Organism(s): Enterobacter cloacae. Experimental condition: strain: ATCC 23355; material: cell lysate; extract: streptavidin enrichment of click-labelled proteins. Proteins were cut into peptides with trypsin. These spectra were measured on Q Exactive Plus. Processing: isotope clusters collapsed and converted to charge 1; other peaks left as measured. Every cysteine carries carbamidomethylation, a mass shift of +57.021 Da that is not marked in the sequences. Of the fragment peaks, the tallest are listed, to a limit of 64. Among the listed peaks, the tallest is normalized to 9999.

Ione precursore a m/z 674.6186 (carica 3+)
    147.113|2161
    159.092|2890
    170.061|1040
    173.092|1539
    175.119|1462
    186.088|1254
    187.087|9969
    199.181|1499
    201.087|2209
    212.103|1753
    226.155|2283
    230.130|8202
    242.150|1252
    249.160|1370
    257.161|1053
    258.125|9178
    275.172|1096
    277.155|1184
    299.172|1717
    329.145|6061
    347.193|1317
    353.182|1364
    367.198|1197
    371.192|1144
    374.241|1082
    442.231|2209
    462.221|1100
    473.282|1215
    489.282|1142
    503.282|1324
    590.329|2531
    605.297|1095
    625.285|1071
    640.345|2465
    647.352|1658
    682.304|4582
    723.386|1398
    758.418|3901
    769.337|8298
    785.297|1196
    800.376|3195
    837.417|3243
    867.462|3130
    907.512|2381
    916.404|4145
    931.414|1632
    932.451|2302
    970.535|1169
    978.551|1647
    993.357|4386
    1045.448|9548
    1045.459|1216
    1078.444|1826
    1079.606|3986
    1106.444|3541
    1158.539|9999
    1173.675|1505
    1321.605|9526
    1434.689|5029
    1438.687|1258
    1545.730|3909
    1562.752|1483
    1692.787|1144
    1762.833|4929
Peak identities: y1 +K at 147.113; y3 +AE at 347.193; y4 +D at 462.221; y5 +Y at 625.285; y6 +G at 682.304; y7 +S at 769.337; y8 +F at 916.404; b8 at 993.357; b9 +L at 1106.444; a9 at 1078.444
Likeliest peptide: EDYHFEDGLFSGYDAEK, almost certain, 99%
Modified residues: none
Elemental formula: C91H120N20O33
Share of listed intensity explained: 17%
Order taken from the database: E1-G8, A15-E16